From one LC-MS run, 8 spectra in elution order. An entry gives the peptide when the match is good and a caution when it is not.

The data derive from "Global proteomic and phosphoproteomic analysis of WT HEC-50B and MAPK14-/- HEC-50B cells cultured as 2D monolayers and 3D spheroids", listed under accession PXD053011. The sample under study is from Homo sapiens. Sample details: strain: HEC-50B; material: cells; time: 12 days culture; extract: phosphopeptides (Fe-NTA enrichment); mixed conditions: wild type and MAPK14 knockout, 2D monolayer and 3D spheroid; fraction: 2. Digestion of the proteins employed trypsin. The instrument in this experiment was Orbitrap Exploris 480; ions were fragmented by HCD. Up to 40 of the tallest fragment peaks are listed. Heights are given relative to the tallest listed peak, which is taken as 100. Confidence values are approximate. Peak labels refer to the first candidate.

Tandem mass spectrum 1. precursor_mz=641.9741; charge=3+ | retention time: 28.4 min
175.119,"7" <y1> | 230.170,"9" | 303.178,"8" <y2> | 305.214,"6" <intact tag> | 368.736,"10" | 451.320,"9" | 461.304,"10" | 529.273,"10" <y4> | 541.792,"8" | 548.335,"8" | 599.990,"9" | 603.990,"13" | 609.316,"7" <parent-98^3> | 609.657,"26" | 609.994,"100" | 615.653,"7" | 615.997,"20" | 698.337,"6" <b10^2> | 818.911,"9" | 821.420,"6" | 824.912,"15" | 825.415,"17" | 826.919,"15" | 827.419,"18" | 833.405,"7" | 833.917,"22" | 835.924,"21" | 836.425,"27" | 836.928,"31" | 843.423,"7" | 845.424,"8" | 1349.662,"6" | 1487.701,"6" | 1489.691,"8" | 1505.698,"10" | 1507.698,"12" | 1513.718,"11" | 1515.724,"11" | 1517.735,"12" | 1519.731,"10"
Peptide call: (+304.21)-C(+57.02)AAPRPPSSS(+79.97)PEQR
Chance of being right: 40%
Competing matches: (+304.21)-C(+57.02)AAPRPPSS(+79.97)SPEQR (10%); (+304.21)-C(+57.02)AAPRPPS(+79.97)SSPEQR (5%)
The site of the modification is ambiguous.

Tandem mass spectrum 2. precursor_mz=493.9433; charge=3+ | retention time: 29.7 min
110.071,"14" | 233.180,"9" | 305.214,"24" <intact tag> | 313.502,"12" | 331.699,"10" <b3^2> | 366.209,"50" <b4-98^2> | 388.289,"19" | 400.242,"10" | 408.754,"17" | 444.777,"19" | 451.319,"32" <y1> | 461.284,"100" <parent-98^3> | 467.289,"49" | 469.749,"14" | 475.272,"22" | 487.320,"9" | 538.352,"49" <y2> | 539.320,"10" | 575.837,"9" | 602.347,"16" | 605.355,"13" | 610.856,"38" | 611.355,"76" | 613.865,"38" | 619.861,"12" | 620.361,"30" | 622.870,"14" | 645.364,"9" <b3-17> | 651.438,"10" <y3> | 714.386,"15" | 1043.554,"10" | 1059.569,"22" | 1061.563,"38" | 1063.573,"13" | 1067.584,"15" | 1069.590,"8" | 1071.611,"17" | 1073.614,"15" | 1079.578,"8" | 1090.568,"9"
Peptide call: (+304.21)-RSNS(+79.97)ISK(+304.21)
Chance of being right: 85%
Competing matches: n/a
Precursor mass error: -1.5 ppm
Intensity explained: 31%
Organism: Homo sapiens
Residues whose order the peaks leave open: R1-N3

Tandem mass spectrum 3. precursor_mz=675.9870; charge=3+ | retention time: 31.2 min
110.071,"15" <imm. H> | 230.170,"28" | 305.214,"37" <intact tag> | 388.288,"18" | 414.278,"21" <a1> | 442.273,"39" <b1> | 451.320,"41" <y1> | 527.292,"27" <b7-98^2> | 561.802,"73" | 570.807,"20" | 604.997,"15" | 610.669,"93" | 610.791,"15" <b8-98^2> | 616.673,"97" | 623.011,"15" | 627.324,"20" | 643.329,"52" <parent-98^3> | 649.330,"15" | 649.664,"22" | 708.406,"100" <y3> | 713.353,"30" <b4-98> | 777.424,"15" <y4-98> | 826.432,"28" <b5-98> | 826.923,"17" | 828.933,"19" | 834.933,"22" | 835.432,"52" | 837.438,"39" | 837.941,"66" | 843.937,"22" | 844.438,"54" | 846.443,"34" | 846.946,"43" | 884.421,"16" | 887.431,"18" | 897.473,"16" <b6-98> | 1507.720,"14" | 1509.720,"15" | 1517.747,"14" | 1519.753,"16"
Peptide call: (+304.21)-HS(+79.97)DSIARS(+79.97)PC(+57.02)K(+304.21)
Chance of being right: 70%
Competing matches: (+304.21)-HSDS(+79.97)IARS(+79.97)PC(+57.02)K(+304.21) (30%)
The site of the modification is ambiguous.
Organism: Homo sapiens

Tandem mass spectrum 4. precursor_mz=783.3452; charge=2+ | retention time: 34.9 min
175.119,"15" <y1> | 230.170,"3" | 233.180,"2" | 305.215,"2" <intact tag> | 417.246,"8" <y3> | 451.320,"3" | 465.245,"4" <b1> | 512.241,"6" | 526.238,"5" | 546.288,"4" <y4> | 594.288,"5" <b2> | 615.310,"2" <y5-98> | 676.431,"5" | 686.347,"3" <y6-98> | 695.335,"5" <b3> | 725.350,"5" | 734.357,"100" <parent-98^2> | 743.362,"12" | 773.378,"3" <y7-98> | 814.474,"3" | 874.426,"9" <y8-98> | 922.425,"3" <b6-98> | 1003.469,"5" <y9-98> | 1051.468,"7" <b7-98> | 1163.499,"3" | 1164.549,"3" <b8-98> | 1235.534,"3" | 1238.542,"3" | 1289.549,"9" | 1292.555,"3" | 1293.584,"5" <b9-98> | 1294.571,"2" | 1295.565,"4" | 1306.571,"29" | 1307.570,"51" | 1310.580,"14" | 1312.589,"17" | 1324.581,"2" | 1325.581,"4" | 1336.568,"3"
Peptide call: (+304.21)-C(+57.02)ETSAS(+79.97)ELER
Chance of being right: 90%
Competing matches: (+304.21)-C(+57.02)ETS(+79.97)ASELER (5%)
The site of the modification is ambiguous.
Precursor mass error: -0.4 ppm
Intensity explained: 49%
Organism: Homo sapiens
Residues whose order the peaks leave open: S4-S6, L8-E9

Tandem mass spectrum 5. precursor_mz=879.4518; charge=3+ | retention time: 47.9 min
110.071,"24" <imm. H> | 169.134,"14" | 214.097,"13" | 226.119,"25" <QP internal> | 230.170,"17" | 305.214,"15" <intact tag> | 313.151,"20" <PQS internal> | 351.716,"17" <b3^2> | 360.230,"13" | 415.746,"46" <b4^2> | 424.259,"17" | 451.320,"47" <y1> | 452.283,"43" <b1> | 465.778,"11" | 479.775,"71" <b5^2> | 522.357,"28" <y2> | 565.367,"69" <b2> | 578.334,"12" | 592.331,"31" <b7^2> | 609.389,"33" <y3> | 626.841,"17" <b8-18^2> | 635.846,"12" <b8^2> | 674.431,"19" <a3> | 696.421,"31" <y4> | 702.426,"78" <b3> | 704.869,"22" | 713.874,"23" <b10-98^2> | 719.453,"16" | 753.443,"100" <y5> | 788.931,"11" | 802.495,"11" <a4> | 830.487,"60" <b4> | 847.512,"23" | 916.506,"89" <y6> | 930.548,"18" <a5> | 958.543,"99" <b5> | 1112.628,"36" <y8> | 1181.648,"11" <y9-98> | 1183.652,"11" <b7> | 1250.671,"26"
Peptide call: (+304.21)-FIHQQPQSSS(+79.97)PVYGSSAK(+304.21)
Chance of being right: 85%
Competing matches: (+304.21)-FIHQQPQS(+79.97)SSPVYGSSAK(+304.21) (5%); (+304.21)-FIHQQPQSS(+79.97)SPVYGSSAK(+304.21) (5%)
The site of the modification is ambiguous.
Precursor mass error: +1.6 ppm
Intensity explained: 85%
Organism: Homo sapiens
Residues whose order the peaks leave open: P6-Q7, S9-S10, P11-V12

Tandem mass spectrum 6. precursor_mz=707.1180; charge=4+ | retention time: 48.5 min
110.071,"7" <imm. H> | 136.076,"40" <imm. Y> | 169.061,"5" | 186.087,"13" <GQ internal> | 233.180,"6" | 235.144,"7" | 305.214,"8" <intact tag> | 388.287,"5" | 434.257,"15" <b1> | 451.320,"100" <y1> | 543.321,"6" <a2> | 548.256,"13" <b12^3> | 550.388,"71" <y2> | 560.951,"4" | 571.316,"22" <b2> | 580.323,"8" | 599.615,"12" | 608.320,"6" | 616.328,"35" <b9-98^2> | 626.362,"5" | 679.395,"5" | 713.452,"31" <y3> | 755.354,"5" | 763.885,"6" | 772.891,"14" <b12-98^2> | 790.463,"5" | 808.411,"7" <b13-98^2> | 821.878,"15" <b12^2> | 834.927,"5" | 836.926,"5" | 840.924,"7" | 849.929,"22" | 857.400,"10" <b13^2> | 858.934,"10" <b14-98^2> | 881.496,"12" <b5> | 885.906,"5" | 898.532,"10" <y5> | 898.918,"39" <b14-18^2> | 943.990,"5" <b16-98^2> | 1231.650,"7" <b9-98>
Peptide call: (+304.21)-EHPGRPPSS(+79.97)PTDATIGQYVK(+304.21)
Chance of being right: 80%
Competing matches: (+304.21)-EHPGRPPS(+79.97)SPTDATIGQYVK(+304.21) (20%)
The site of the modification is ambiguous.
Organism: Homo sapiens

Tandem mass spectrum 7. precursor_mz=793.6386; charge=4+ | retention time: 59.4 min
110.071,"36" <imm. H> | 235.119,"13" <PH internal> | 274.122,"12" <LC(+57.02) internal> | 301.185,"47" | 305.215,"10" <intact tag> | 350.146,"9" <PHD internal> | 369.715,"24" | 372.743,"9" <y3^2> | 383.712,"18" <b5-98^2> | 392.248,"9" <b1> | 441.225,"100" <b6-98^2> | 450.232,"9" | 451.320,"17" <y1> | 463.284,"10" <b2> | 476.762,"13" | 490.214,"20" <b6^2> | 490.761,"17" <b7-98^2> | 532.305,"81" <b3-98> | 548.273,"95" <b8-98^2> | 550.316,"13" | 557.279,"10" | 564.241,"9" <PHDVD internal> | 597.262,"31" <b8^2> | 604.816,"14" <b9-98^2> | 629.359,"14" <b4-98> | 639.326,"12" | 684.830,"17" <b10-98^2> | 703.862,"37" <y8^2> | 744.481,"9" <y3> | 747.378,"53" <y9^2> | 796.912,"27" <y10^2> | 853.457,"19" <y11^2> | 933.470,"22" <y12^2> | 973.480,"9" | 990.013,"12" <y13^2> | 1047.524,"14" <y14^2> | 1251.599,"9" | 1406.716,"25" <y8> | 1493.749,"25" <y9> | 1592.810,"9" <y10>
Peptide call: (+304.21)-SAS(+79.97)PHDVDLC(+57.02)LVSPC(+57.02)EFEHRK(+304.21)
Chance of being right: 99%
Competing matches: n/a
Precursor mass error: +2.4 ppm
Intensity explained: 84%
Organism: Homo sapiens
Residues whose order the peaks leave open: S3-D6, P14-E18, H19-R20

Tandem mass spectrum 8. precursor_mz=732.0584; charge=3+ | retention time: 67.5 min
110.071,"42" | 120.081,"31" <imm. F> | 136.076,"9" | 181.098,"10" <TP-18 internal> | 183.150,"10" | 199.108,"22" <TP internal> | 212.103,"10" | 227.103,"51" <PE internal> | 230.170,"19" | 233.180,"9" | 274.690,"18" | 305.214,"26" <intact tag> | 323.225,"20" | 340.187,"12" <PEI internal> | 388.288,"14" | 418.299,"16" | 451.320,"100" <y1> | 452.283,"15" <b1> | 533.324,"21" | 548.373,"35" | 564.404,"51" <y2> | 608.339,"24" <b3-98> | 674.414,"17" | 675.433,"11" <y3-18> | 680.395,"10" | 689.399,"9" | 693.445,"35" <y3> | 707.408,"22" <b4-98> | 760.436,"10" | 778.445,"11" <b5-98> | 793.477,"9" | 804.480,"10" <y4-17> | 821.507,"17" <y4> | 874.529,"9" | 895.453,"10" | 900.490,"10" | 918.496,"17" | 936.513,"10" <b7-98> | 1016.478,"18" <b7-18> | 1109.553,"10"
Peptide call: (+304.21)-FSS(+79.97)VAGTPEIQELK(+304.21)
Chance of being right: 65%
Competing matches: (+304.21)-FS(+79.97)SVAGTPEIQELK(+304.21) (35%)
The site of the modification is ambiguous.
Organism: Homo sapiens